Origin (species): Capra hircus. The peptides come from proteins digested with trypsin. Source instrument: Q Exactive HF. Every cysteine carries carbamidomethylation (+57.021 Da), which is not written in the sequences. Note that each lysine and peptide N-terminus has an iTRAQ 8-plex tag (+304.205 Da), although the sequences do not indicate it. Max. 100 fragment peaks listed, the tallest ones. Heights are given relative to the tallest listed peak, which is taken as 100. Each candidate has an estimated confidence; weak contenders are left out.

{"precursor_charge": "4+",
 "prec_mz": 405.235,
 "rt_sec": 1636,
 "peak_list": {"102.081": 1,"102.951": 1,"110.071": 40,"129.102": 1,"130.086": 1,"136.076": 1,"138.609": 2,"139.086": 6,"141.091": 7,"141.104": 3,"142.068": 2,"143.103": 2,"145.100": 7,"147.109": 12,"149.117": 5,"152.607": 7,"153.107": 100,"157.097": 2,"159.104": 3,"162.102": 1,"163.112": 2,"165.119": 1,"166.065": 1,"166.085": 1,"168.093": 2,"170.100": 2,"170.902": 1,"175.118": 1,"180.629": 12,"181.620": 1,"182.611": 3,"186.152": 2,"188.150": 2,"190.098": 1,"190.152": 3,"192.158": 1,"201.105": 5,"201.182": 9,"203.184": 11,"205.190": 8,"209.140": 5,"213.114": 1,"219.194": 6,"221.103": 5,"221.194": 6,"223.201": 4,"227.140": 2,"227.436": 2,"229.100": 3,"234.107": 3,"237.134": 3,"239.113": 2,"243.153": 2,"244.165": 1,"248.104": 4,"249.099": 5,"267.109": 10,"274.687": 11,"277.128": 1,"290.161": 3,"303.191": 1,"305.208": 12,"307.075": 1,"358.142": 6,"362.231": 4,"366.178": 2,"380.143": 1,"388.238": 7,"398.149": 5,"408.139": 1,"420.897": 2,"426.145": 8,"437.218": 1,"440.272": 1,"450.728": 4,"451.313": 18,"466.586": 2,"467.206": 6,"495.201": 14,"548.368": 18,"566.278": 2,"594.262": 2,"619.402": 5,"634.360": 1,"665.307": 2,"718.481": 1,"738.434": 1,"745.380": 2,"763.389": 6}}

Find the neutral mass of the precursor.
Computed: 1616.911 Da. Method: (m/z − 1.00728) × 4.

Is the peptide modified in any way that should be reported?
No, nothing to report.

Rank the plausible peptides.
TPMEHVAPK - near certain, 99%

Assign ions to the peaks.
Imm-H = 110.071, y2++ = 274.687, intact tag = 305.208, int(PME) = 358.142, int(MEH) = 398.149, b5++ = 450.728, y1 = 451.313, int(PMEH) = 495.201, y2 = 548.368, int(PMEHV) = 594.262, y3 = 619.402, int(PMEHVA) = 665.307, b4-H2O = 745.380, b4 = 763.389

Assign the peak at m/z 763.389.
m/z 763.389 is b4: the first 4 residues (TPME), charge 1+.

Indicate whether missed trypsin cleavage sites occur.
No.